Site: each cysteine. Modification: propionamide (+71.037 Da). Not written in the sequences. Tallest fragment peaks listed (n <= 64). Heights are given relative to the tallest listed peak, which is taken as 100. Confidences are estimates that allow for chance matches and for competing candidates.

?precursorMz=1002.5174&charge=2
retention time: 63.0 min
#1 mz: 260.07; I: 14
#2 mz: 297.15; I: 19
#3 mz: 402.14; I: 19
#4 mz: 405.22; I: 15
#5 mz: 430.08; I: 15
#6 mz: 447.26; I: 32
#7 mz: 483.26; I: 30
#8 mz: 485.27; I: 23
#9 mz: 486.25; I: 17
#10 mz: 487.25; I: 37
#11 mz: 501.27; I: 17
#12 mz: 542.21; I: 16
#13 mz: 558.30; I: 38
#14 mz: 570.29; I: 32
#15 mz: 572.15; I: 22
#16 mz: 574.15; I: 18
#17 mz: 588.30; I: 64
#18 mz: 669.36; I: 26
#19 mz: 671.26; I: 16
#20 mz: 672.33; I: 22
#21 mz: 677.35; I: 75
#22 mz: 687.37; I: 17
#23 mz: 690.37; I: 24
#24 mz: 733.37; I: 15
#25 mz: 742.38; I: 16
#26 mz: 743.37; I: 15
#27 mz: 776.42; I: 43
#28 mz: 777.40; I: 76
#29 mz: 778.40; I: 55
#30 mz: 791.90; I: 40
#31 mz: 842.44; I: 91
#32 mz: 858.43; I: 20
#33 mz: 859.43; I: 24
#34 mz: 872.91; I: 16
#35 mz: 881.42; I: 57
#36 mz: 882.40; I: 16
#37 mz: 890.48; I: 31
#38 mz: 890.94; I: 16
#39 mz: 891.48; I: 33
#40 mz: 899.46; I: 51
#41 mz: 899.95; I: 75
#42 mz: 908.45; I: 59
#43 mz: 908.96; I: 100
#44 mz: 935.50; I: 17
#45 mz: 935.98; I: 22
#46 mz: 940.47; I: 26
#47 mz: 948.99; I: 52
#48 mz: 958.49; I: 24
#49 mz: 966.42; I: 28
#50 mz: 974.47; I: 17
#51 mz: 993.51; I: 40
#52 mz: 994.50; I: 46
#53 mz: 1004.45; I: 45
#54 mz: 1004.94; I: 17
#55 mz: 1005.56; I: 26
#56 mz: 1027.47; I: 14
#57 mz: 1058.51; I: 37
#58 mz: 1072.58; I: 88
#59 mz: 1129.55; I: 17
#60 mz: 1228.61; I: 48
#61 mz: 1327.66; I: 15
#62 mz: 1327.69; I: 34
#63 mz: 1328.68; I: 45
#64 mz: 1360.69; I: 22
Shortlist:
- TKEQANAVSEAVVSSVNTVA: 0.99
Molecular formula: C83H142N24O33
Calculated monoisotopic mass: 2003.0171 Da
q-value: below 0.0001
Source protein: Gamma-synuclein (SNCG, O76070)
Species: Homo sapiens
Peptide ends: one end was not made by the enzyme
Peak annotations:
  908.96 b18 2+ M+1
  842.44 b8
  899.95 b18-NH3 2+
  677.35 y7
  908.45 b18 2+
  948.99 b19-H2O 2+
  899.46 b18-H2O 2+
  1228.61 b12
  776.42 y8
  791.90 b16-H2O 2+
  993.51 parent-H2O 2+
  558.30 b5
  487.25 b4
  1058.51 b10
  1327.69 b13
  485.27 y5-H2O
  672.33 b6
  486.25 y5-NH3
  1129.55 b11
  742.38 b15-H2O 2+
  743.37 b7

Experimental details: The analysed material came from Homo sapiens. Experimental condition: material: cerebral cortex; clinical group: chronic traumatic encephalopathy; extract: sarkosyl-insoluble fraction. The peptides come from proteins digested with trypsin. Mass spectrometer: timsTOF Pro.